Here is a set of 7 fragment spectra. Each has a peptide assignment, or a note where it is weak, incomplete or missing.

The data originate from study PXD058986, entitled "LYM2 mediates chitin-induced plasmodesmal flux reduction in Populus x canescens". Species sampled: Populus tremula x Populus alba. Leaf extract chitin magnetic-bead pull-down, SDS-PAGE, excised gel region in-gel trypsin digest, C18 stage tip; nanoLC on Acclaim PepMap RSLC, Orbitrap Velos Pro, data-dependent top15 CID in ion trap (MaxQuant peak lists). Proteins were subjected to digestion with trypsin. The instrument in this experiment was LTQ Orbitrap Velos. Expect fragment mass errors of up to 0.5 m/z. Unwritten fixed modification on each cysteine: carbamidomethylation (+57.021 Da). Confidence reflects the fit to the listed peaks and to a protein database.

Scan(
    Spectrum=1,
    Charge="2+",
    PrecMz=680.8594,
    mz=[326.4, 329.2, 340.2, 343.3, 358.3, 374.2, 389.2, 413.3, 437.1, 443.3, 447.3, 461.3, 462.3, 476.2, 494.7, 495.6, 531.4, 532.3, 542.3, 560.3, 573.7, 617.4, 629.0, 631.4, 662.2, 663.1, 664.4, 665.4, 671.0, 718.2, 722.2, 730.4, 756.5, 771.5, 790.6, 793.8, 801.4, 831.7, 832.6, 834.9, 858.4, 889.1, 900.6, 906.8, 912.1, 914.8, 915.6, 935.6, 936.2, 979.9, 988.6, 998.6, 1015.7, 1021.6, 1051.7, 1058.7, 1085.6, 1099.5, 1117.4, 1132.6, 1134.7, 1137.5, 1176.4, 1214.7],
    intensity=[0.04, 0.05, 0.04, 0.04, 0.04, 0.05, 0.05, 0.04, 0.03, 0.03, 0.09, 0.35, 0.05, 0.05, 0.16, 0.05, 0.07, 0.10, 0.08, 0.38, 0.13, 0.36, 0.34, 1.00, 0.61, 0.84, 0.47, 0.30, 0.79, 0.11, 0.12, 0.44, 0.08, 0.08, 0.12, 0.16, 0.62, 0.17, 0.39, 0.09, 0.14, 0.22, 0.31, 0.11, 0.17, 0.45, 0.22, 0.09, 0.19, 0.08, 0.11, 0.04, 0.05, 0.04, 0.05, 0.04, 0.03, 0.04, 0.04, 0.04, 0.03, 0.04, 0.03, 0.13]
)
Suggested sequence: (-17.03)-QSTM(+15.99)IGIAVSNIK
Confidence: 99%
Calculated mass: 1359.7068 Da; Matched intensity: 38%; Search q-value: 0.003
Peak annotations:
y3	374.2
y4-H2O	443.3
b4	447.3
y4	461.3
y4 iso1	462.3
y10(2+)	531.4
a5	532.3
b5 or y5	560.3
b6	617.4
y6	631.4
b7	730.4
y8 or b8	801.4
b9	900.6
y9	914.8
b12	1214.7

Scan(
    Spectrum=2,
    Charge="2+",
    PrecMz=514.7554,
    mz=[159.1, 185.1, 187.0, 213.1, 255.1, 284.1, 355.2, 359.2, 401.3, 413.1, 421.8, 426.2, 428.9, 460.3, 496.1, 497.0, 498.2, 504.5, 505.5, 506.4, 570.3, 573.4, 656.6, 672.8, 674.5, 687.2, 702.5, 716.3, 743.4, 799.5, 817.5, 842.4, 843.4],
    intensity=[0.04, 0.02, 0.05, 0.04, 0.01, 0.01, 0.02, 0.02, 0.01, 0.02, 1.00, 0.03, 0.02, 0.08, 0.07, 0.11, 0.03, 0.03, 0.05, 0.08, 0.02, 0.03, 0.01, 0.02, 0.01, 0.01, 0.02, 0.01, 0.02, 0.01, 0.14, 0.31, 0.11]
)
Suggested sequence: WPAANQWR
Confidence: 30%
Could also be: none of these [70%]
Peak annotations:
y7(2+)	421.8
b4	426.2
y7	842.4
y7 iso1	843.4

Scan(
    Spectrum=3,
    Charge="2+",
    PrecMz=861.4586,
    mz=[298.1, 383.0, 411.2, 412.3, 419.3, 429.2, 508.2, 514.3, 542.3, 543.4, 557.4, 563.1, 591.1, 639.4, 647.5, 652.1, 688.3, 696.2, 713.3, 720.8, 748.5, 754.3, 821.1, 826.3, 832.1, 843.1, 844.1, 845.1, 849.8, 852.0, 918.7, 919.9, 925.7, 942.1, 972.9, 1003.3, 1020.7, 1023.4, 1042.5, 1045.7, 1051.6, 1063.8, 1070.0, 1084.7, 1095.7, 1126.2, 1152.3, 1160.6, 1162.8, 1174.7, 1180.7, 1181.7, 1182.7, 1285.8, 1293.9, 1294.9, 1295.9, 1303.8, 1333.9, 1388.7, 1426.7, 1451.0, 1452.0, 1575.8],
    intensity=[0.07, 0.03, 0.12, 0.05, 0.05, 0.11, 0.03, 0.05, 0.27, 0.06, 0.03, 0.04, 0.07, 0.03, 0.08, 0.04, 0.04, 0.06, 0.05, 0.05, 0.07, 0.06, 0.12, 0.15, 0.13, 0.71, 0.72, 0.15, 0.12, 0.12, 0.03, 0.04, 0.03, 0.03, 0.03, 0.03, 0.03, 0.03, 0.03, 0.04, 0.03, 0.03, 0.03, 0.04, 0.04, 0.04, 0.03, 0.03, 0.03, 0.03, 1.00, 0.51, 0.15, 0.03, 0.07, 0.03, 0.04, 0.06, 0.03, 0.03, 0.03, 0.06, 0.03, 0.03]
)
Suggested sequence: DISLIPSFETSLFPR
Confidence: 90%
Calculated mass: 1720.9036 Da; Matched intensity: 43%; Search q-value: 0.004
Peak annotations:
b3-H2O	298.1
b4-H2O	411.2
y3	419.3
b4	429.2
b5	542.3
b5 iso1	543.4
y10(2+)	591.1
b6	639.4
y11(2+)	647.5
y7	849.8
y10	1180.7
y10 iso1	1181.7
b12-H2O	1285.8
y11	1293.9
y11 iso1	1294.9
b12	1303.8
b13	1451.0
b13 iso1	1452.0

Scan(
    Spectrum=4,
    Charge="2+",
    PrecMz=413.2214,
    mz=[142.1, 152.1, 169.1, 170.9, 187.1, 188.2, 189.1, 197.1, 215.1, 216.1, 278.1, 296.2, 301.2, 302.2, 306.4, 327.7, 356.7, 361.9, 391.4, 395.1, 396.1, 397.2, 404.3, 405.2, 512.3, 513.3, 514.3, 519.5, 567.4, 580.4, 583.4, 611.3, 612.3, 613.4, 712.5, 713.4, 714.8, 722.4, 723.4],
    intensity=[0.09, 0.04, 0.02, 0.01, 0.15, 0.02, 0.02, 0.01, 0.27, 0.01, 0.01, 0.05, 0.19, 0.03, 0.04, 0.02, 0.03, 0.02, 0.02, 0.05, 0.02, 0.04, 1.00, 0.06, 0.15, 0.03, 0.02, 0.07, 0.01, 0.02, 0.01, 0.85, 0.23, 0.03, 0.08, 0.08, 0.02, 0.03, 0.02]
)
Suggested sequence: LTVDYSK
Confidence: 70%
Could also be: none of these [30%]
Peak annotations:
a2	187.1
b2-H2O	197.1
b2	215.1
b3-H2O	296.2
y5(2+)	306.4
y6(2+)	356.7
y3	397.2
precursor-H2O(2+)	404.3
y4	512.3
y4 iso1	513.3
y5	611.3
y5 iso1	612.3
y6	712.5

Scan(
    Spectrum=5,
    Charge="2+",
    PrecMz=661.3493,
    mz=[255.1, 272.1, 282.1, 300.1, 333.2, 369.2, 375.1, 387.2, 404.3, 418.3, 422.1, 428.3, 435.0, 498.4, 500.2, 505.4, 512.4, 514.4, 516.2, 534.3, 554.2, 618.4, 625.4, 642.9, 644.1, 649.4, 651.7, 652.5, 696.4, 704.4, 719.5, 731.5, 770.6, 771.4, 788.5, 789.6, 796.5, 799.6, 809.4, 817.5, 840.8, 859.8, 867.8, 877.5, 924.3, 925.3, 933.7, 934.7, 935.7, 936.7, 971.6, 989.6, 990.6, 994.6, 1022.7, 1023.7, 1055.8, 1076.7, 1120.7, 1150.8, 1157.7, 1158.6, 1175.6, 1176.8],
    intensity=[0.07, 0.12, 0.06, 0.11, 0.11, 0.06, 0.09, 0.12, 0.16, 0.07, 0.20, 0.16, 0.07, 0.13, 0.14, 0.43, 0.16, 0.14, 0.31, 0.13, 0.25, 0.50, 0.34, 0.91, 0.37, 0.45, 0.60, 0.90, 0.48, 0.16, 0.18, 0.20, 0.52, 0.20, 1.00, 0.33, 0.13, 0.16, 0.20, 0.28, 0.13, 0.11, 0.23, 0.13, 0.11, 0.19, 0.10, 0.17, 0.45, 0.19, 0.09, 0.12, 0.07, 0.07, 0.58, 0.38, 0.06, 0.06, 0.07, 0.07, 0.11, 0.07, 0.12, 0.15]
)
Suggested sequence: GGGGASFGIITAWK
Confidence: 99%
Calculated mass: 1320.6826 Da; Matched intensity: 50%; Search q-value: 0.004
Peak annotations:
a5	272.1
b5-H2O	282.1
b5	300.1
y2	333.2
b6-H2O	369.2
b6	387.2
y3	404.3
y4	505.4
b7-H2O	516.2
b7	534.3
y5	618.4
precursor-H2O(2+)	652.5
b9	704.4
y6	731.5
y7	788.5
y7 iso1	789.6
b10-H2O	799.6
b10	817.5
y8	935.7
y8 iso1	936.7
b12-H2O	971.6
b12	989.6
b12 iso1	990.6
y9	1022.7
y9 iso1	1023.7
y10-NH3	1076.7
y11	1150.8
b13-H2O	1157.7
b13-H2O iso1	1158.6
b13	1175.6

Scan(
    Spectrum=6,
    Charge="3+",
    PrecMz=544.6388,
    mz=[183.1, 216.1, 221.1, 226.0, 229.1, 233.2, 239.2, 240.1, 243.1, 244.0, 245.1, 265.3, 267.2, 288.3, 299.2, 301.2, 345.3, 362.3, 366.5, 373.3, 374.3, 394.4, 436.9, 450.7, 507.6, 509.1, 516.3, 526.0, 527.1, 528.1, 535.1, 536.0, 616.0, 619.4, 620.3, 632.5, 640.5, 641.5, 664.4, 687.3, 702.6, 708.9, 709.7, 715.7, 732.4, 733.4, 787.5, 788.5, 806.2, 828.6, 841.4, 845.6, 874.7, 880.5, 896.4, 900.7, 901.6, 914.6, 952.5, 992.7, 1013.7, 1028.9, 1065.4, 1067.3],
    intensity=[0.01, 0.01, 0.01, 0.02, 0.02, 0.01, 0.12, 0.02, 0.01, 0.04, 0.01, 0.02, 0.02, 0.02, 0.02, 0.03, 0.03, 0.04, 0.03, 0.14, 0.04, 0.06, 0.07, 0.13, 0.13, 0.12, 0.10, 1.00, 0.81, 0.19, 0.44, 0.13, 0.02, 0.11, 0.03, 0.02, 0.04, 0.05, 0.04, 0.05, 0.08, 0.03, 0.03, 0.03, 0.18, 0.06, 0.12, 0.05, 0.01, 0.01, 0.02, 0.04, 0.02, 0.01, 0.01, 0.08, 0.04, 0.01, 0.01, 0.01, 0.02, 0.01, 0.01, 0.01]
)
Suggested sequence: VEALVQFILEQGASK
Confidence: 90%
Calculated mass: 1630.8930 Da; Matched intensity: 25%; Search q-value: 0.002
Peak annotations:
y3-NH3	288.3
y4-NH3	345.3
y4	362.3
b7(2+)	394.4
b8(2+)	450.7
b9(2+)	507.6
y6	619.4
y6 iso1	620.3
b6	640.5
b12(2+)	664.4
y13(2+)	702.6
y7	732.4
y7 iso1	733.4
b7	787.5
b7 iso1	788.5
y8	845.6
b8	900.7
b8 iso1	901.6

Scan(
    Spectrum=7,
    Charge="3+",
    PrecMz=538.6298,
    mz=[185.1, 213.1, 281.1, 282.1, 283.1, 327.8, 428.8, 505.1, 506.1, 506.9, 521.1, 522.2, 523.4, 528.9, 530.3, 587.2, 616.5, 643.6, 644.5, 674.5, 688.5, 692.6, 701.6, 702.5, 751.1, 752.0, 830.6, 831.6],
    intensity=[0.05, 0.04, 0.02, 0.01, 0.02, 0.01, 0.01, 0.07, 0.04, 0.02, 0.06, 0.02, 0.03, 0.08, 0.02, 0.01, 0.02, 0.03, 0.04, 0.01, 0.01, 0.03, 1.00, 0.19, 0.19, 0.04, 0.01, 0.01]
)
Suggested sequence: IVDNETISVDGKPVK
Confidence: 90%
Calculated mass: 1612.8672 Da; Matched intensity: 61%; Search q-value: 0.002; From protein: Glyceraldehyde-3-phosphate dehydrogenase (D5086_0000151310, A0A4U5PZN7)
Peak annotations:
a2	185.1
b2	213.1
y13(2+)	701.6
y14(2+)	751.1